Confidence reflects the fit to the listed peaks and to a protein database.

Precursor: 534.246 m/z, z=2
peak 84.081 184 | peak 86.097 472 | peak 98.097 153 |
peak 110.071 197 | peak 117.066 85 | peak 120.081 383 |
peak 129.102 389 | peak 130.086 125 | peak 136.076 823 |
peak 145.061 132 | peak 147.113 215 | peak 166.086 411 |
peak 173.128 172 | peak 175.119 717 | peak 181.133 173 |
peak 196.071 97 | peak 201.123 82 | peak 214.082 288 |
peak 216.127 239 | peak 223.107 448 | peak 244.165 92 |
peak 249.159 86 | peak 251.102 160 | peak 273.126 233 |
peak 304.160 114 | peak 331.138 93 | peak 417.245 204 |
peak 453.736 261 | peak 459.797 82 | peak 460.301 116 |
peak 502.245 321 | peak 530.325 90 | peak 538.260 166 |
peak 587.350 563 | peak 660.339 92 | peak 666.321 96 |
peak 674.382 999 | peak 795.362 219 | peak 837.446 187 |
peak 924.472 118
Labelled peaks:
- a1+, 98.10
- Imm-F, 120.08
- y1+, 175.12
- b2+, 273.13
- precursor-CH4SO++, 502.25
- y4+, 538.26
- y5+, 666.32
- y6+, 795.36
Top hit: [Delta:H(2)C(2)]-VM[Oxidation]EQTFDR
Confidence in the match: 90%
Mods: an acetaldehyde adduct on the N-terminus and oxidation on M2
Backbone bonds with an ion: 4 of 7
Measured neutral mass: 1066.477 Da

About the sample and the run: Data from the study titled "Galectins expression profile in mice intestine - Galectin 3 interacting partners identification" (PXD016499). The sample analysed here came from Mus musculus. Experimental condition: strain: C57BL/6; material: jejunum enterocytes. Digested with trypsin. Fragmentation used: HCD.